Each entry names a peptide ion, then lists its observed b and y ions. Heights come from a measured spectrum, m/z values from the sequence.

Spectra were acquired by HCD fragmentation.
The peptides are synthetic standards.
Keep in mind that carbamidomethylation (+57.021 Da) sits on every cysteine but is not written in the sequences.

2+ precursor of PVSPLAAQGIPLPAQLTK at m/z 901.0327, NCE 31
147.1128 41 y1
197.1284 133 b2
248.1605 68 y2
284.1605 258 b3
361.2445 50 y3
381.2133 36 b4
489.3031 51 y4
494.2973 112 b5
560.3402 20 y5
565.3344 169 b6
636.3715 116 b7
657.3930 483 y6
759.4561 206 y15++
764.4301 69 b8
802.9722 72 y16++
821.4516 94 b9
867.5298 999 y8
934.5356 141 b10
980.6139 75 y9
1031.5884 13 b11
1037.6354 275 y10
1144.6725 48 b12
1165.6940 121 y11
1236.7311 243 y12
1307.7682 136 y13
1420.8522 29 y14
1517.9050 101 y15
1604.9370 41 y16

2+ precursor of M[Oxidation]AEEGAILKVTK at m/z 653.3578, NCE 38
147.1128 273 y1
219.0798 999 b2
248.1605 599 y2
347.2289 364 y3
348.1224 631 b3
351.2496 16 y6++
386.7682 7 y7++
415.2789 25 y8++
475.3239 440 y4
477.1650 60 b4
479.8002 19 y9++
534.1865 32 b5
544.3215 18 y10++
579.8401 24 y11++
588.4079 421 y5
605.2236 100 b6
701.4920 206 y6
718.3076 53 b7
772.5291 100 y7
829.5505 394 y8
831.3917 28 b8
958.5931 295 y9
1058.5551 16 b10
1087.6357 223 y10
1158.6729 96 y11

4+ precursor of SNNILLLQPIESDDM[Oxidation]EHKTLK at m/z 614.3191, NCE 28
147.1128 29 y1
202.0822 73 b2
260.1969 20 y2
316.1252 61 b3
361.2445 33 y3
429.2092 113 b4
451.7419 4 y7++
489.3395 17 y4
509.2553 23 y8++
520.2521 235 y13+++
542.2933 126 b5
566.7688 6 y9++
626.3984 22 y5
655.3774 249 b6
674.8061 190 y11++
731.3481 75 y12++
732.3598 47 b19+++
755.4410 12 y6
768.4614 59 b7
779.8745 999 y13++
843.9038 28 y14++
896.5200 13 b8
900.4459 39 y15++
902.4764 17 y7
956.9879 11 y16++
1013.5299 13 y17++
1017.5034 14 y8
1219.5624 21 y10
1348.6050 21 y11

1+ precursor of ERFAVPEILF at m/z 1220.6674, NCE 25
603.3250 473 b5
618.3497 691 y5
829.4203 623 b7
942.5043 216 b8
1055.5884 663 b9
1091.6248 999 y9

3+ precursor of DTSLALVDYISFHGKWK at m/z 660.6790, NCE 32
147.1128 539 y1
217.0819 579 b2
304.1139 252 b3
328.1874 240 y5++
333.1921 400 y2
401.7216 35 y6++
417.1980 105 b4
445.2376 95 y7++
461.2871 86 y3
488.2351 218 b5
501.7796 119 y8++
518.3085 423 y4
583.3113 477 y9++
601.3192 60 b6
640.8248 538 y10++
655.3674 508 y5
690.3589 951 y11++
700.3876 43 b7
746.9010 726 y12++
782.4196 999 y13++
802.4359 206 y6
838.9616 197 y14++
882.4776 411 y15++
889.4679 874 y7
1002.5519 421 y8
1165.6152 290 y9
1280.6422 528 y10
1379.7107 239 y11

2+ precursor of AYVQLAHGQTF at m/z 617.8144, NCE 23
166.0863 358 y1
235.1077 999 b2
267.1339 709 y2
334.1761 352 b3
395.1925 12 y3
420.7218 7 b8++
451.2299 59 y8++
452.2140 18 y4
462.2347 144 b4
484.7511 158 b9++
500.7642 430 y9++
535.2749 591 b10++
575.3188 170 b5
582.2958 70 y10++
589.2729 195 y5
646.3559 79 b6
660.3100 341 y6
773.3940 357 y7
783.4148 75 b7
840.4363 41 b8
901.4526 476 y8
968.4948 651 b9
1000.5211 504 y9
1069.5425 227 b10
1163.5844 11 y10

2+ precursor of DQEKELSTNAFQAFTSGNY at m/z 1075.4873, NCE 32
182.0812 189 y1
244.0928 593 b2
296.1241 534 y2
353.1456 303 y3
373.1354 532 b3
440.1776 383 y4
501.2303 241 b4
541.2253 571 y5
558.7620 510 b10++
630.2729 799 b5
632.2962 180 b11++
688.2937 354 y6
696.3255 154 b12++
731.8441 536 b13++
743.3570 999 b6
759.3308 159 y7
830.3890 310 b7
855.9021 49 b15++
887.3893 108 y8
931.4367 125 b8
1034.4578 65 y9
1045.4796 134 b9
1116.5167 388 b10
1263.5852 159 b11
1391.6438 103 b12
1462.6809 71 b13

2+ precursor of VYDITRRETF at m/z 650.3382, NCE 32
166.0863 268 y1
263.1390 149 b2
267.1339 156 y2
378.1660 248 b3
452.7536 120 b7++
461.7589 999 y7++
517.2749 204 b8++
519.2723 131 y8++
552.2776 57 y4
567.7988 151 b9++
592.2977 38 b5
600.8040 91 y9++
748.3988 34 b6
1037.5375 54 y8

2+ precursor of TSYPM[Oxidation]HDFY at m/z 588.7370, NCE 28
182.0812 472 y1
189.0870 677 b2
329.1496 128 y2
352.1503 49 b3
413.1654 352 y6++
424.6658 49 b7++
444.1765 10 y3
449.2031 9 b4
494.6971 472 y7++
498.2000 61 b8++
538.2131 14 y8++
581.2354 356 y4
596.2385 36 b5
728.2708 82 y5
733.2974 10 b6
825.3236 999 y6
848.3243 62 b7
988.3869 269 y7
995.3928 63 b8
1075.4189 51 y8

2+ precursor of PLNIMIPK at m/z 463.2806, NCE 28
147.1128 149 y1
211.1441 369 b2
244.1656 999 y2
325.1870 278 b3
357.2496 116 y3
414.7542 31 y7++
438.2711 184 b4
488.2901 92 y4
569.3116 333 b5
601.3742 105 y5
682.3956 201 b6
715.4171 713 y6
828.5012 415 y7

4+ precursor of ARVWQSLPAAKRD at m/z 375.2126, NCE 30
134.0448 16 y1
228.1455 220 b2
257.1502 67 b4++
280.6612 16 y5++
290.1459 24 y2
327.2139 153 b3
329.1857 999 y9+++
329.1876 999 y6++
385.7296 38 y7++
418.2408 44 y3
429.2456 65 y8++
489.2780 172 y4
513.2932 115 b4
560.3151 233 y5
641.3518 25 b5
657.3679 456 y6
728.3839 21 b6
770.4519 15 y7
857.4839 14 y8

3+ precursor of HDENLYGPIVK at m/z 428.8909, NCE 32
147.1128 254 y1
228.6627 97 y4++
246.1812 361 y2
253.0931 516 b2
257.1734 29 y5++
305.1350 7 b5++
338.7050 15 y6++
359.2653 54 y3
382.1357 183 b3
456.3181 201 y4
496.1786 999 b4
513.3395 672 y5
609.2627 493 b5
676.4028 359 y6
789.4869 10 y7

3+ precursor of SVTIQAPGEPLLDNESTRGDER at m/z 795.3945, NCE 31
175.1190 87 y1
187.1077 116 b2
288.1554 188 b3
304.1616 375 y2
401.2395 19 b4
529.2980 18 b5
532.2418 88 y9++
589.7552 16 y10++
600.3351 37 b6
702.8393 16 y12++
751.3657 272 y13++
820.3907 24 y7
844.3977 66 y15++
883.4520 18 b9
892.9241 999 y16++
928.4427 460 y17++
992.4720 260 y18++
1049.0140 66 y19++
1063.4763 61 y9
1099.5378 86 y20++

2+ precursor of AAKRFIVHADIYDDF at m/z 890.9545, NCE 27
281.1132 77 y2
462.2823 94 b8++
497.8009 106 b9++
555.3143 693 b10++
559.2035 91 y4
611.8564 615 b11++
672.2875 102 y5
687.4301 162 b6
693.3881 300 b12++
750.9016 728 b13++
786.4985 276 b7
808.4150 999 b14++
923.5574 200 b8
994.5945 99 b9
995.4105 198 y8
1109.6215 209 b10
1222.7054 112 b11